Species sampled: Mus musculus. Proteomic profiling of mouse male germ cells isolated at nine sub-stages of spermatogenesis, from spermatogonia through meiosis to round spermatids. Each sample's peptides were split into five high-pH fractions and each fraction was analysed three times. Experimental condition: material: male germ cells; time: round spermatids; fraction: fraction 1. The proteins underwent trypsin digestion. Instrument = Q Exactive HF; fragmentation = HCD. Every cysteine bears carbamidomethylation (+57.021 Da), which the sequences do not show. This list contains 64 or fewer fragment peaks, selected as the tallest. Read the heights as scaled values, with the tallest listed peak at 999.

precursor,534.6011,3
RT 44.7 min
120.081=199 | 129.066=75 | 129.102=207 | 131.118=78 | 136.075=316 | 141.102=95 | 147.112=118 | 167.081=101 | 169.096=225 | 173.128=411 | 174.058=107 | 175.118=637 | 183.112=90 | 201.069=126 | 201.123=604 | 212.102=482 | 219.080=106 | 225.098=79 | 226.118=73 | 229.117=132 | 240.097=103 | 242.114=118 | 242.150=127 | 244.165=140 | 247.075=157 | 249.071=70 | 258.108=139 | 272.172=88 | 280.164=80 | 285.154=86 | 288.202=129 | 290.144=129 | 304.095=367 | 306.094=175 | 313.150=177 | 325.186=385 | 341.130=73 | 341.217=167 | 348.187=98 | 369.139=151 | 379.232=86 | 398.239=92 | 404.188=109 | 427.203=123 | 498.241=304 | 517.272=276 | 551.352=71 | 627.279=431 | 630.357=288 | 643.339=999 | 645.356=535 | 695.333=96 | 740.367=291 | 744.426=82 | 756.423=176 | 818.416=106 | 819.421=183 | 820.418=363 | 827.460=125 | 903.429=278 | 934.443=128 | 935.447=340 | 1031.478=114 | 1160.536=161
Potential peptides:
- LSLQEQYLEAHDR	near certain, 99%
Chemical formula: C69H108N20O24
Theoretical neutral mass: 1600.7845 Da
Precursor error: -1.9 ppm
Intensity explained: 30%
Organism: Mus musculus
Cleavage: one end was not made by the enzyme
Annotation: 136.075 = immonium Y, 173.128 = a2, 175.118 = y1, 183.112 = b2-H2O, 201.123 = b2, 290.144 = y2, 427.203 = y3, 498.241 = y4, 627.279 = y5, 740.367 = y6, 903.429 = y7, 1031.478 = y8, 1160.536 = y9